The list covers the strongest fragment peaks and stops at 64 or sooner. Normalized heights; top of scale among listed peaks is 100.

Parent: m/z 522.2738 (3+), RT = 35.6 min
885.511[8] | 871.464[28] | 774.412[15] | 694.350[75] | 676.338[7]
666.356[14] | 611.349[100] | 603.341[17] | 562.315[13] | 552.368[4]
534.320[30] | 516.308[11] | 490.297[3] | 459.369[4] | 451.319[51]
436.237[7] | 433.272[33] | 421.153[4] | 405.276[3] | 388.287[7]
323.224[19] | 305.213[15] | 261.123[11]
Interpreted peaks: 451.319 = y1 +K(tmtpro), 611.349 = y2 +C(cam), 774.412 = y3 +Y, 871.464 = y4 +P, 436.237 = y4++, 433.272 = b1 +(tmtpro)-Q, 534.320 = b2 +T, 694.350 = b3 +C(cam), 516.308 = b2-H2O, 676.338 = b3-H2O, 405.276 = a1, 666.356 = a3, 261.123 = int(PY), 421.153 = int(C(cam)PY), 305.213 = whole tag
Leading candidate: (tmtpro)-QTC(cam)PYC(cam)K(tmtpro) (0.99)
Mods: a TMTpro tag on the N-terminus, carbamidomethylation on C3, carbamidomethylation on C6 and a TMTpro tag on K7
Cleavages seen: 6 of 6
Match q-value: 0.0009
Measured neutral mass: 1563.800 Da

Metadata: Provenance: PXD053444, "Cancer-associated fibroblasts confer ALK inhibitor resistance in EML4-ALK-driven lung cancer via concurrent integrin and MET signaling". Material from Homo sapiens was analysed. Recorded for this sample: run type: fraction series; extract: whole proteome (no phospho-enrichment); tmt channels: vehicle (DMSO) or ALK inhibitor (AL1), monoculture or coculture with fibroblasts, 4 replicates each; fraction: 16. The proteins had been digested by trypsin. Recorded on Q Exactive.